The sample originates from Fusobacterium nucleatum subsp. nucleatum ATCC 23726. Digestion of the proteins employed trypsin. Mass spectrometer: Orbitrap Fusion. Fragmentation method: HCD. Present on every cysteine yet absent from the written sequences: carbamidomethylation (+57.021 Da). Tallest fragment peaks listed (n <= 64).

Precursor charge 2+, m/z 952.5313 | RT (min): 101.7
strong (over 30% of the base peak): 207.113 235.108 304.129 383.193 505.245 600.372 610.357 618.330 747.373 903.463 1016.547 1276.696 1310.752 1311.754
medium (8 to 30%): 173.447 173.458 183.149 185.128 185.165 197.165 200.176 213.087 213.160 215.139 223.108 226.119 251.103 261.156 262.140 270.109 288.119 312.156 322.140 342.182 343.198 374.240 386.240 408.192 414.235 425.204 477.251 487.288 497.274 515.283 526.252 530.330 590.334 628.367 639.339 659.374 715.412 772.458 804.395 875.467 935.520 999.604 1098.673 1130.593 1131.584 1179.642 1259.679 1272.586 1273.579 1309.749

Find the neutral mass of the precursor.
Neutral mass = 2 × (m/z − 1.00728) = 1903.048 Da.

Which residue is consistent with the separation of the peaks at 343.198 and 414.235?
Observed difference: 71.037. Matching residue: alanine (A). Residue mass: 71.037.

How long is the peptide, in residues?
Number of residues: 17.

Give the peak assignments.
- 261.156: y2
- 374.240: y3
- 530.330: y5
- 659.374: y6
- 772.458: y7
- 935.520: y8
- 1179.642: y10
- 1276.696: y11
- 343.198: b3
- 414.235: b4
- 515.283: b5
- 628.367: b6
- 1259.679: y11-NH3
- 497.274: b5-H2O
- 610.357: b6-H2O
- 200.176: a2
- 386.240: a4
- 487.288: a5
- 600.372: a6
- 270.109: DAT-H2O internal
- 288.119: DAT internal
- 342.182: PPF internal
- 408.192: PFY internal
- 505.245: PPFY internal
- 618.330: PPFYI internal
- 747.373: PPFYIE internal

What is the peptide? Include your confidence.
KVDATIPPFYIEGVINK
Probability correct: 0.99